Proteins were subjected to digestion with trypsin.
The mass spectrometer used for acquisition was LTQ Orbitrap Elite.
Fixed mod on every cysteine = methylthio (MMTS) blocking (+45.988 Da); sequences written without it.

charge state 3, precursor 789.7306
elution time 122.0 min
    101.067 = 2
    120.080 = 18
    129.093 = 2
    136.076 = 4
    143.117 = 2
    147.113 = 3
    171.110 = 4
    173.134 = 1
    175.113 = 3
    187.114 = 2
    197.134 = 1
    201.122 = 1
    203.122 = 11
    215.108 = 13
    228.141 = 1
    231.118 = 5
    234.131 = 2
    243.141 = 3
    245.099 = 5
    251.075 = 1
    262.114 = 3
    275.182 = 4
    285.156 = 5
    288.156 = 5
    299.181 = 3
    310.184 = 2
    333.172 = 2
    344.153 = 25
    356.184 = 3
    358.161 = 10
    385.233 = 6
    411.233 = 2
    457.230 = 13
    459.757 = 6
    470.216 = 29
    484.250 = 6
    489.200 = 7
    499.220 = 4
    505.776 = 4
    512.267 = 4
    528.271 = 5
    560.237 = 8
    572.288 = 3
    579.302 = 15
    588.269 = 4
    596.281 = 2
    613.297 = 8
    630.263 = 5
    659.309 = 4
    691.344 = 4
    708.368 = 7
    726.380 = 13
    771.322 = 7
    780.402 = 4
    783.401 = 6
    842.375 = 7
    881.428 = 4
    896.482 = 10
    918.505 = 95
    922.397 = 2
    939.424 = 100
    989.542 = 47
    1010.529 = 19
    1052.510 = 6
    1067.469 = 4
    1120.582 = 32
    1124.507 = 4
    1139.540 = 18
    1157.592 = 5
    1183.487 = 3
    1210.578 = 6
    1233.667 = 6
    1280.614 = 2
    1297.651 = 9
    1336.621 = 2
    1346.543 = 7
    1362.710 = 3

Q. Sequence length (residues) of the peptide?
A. The peptide has 22 residues.

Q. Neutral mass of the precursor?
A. It comes to 2366.170 Da, via (m/z − 1.00728) × 3.

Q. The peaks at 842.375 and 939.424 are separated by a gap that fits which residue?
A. The step is 97.049; proline (P) has residue mass 97.053 and matches it.

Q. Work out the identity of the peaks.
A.
  147.113 y1 +K
  842.375 y7
  939.424 y8 +P
  470.216 y8 2+
  1052.510 y9 +L
  1139.540 y10 +S
  1210.578 y11 +A
  171.110 b2 +VA
  484.250 b5 +QGQ
  613.297 b6 +E
  726.380 b7 +I
  783.401 b8 +G
  896.482 b9 +L
  1010.529 b10 +N
  1157.592 b11 +F
  922.397 y8-NH3
  708.368 b7-H2O
  1297.651 b13-H2O
  143.117 a2
  201.122 internal-SL
  285.156 internal-GLN
  120.080 immonium F
  136.076 immonium Y

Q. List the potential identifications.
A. VAQGQEIGLNFASLPASNEMYK
Probability correct: 0.90